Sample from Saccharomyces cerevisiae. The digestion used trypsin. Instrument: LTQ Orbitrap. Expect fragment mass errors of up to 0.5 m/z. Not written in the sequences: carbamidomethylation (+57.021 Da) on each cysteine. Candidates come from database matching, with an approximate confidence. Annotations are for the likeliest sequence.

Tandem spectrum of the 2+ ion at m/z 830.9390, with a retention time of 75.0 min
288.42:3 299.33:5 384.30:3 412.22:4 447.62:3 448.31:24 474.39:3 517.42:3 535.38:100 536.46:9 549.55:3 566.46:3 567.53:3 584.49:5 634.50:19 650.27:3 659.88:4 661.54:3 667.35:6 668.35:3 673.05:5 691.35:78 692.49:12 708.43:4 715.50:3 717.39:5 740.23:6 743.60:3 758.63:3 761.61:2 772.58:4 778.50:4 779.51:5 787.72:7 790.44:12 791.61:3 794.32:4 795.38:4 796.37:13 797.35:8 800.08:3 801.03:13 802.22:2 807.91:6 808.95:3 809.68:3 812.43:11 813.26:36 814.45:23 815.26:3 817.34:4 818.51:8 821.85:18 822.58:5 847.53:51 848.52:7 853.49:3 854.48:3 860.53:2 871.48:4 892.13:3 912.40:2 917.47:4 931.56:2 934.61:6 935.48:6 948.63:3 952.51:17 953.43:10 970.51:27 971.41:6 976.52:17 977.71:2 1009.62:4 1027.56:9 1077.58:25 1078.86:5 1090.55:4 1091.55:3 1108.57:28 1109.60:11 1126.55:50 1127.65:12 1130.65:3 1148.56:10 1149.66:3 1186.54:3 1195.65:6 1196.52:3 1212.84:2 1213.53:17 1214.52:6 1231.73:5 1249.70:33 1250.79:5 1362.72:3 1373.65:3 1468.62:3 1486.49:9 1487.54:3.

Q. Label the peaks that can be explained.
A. y3 +CIR at 448.31, y4 +S at 535.38, y5 +V at 634.50, y6 +G at 691.35, y7 +V at 790.44, y8 +G at 847.53, y9 +E at 976.52, y10 +T at 1077.58, y11 +A at 1148.56, y12 +T at 1249.70, y13 +I at 1362.72, y14++ +A at 717.39, b3 +LNA at 299.33, b4 +I at 412.22, b6 +TA at 584.49, b9 +TEG at 871.48, b10 +V at 970.51, b11 +G at 1027.56, b12 +V at 1126.55, b13 +S at 1213.53, b14 +C at 1373.65, y11-H2O at 1130.65, y12-H2O at 1231.73, b7-H2O at 667.35, b8-H2O at 796.37, b9-H2O at 853.49, b9-NH3 at 854.48, b10-H2O at 952.51, b11-H2O at 1009.62, b12-H2O at 1108.57, b13-H2O at 1195.65, a4 at 384.30, precursor-H2O++ at 821.85, y4 isotope at 536.46, y6 isotope at 692.49, y7 isotope at 791.61, y8 isotope at 848.52, b10-H2O isotope at 953.43, b10 isotope at 971.41, y9 isotope at 977.71, b12 isotope at 1127.65, y11 isotope at 1149.66, b13-H2O isotope at 1196.52, b13 isotope at 1214.52, y12 isotope at 1250.79

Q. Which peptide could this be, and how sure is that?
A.
- LNAITATEGVGVSCIR (confidence 99%)

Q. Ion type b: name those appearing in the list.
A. b3, b4, b6, b9, b10, b11, b12, b13 and b14.

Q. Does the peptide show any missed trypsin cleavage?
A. None.

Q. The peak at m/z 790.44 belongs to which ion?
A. The peak at m/z 790.44 is assigned to y7, which represents the last 7 residues (VGVSCIR), charge 1+.

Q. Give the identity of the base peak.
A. The peak at m/z 535.38 is y4: the last 4 residues (SCIR), charge 1+.